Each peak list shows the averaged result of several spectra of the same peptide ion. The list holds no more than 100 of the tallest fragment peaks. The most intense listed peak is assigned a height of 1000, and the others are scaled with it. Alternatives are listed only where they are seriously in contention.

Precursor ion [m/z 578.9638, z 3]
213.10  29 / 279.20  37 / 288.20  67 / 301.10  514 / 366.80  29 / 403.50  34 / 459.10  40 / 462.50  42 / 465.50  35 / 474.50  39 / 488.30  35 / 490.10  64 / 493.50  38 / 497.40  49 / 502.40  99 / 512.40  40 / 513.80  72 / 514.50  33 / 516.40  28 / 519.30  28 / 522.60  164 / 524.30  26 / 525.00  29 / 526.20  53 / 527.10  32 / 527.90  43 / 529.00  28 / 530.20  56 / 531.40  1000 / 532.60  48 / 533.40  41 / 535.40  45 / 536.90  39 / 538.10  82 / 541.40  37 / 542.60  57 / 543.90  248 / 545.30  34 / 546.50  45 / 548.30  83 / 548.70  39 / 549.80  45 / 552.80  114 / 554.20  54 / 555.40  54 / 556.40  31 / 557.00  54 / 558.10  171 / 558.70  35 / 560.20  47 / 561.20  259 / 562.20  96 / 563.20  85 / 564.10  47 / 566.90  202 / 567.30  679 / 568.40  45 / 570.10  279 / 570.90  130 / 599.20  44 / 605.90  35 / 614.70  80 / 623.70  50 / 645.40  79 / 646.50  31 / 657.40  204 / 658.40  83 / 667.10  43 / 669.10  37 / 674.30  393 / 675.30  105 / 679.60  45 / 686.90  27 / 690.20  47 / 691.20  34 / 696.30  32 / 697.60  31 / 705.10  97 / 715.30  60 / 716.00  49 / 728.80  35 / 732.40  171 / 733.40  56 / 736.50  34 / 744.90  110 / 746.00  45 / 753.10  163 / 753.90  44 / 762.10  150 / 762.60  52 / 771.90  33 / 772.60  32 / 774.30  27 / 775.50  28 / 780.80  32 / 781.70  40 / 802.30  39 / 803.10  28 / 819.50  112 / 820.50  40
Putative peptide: VLNYAINQSSNQDLR
Reliability: 0.99
Mods: none | Monoisotopic mass: 1733.8697 Da | Matched intensity: 36% | Residues the ladder does not order: V1-L2, Y4-A5, N7-Q8, N11-D13, L14-R15
Peak annotations: b_2 (213.10), y_2 (288.20), b_9++ (502.40), y_4 or y_9++ (531.40), b_5 (561.20), b_5 13C (562.20), y_5 (645.40), y_5 13C (646.50), b_6-NH3 (657.40), b_6-NH3 13C (658.40), b_6 (674.30), b_6 13C (675.30), y_12++ (705.10), y_6 (732.40), y_6 13C (733.40), y_13-H2O++ (753.10), y_13++ (762.10), y_7 (819.50), y_7 13C (820.50)

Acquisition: The sample was prepared from Schizosaccharomyces pombe. Tandem mass spectra were obtained by CID. The fragment scans are low resolution (about ±0.5 m/z).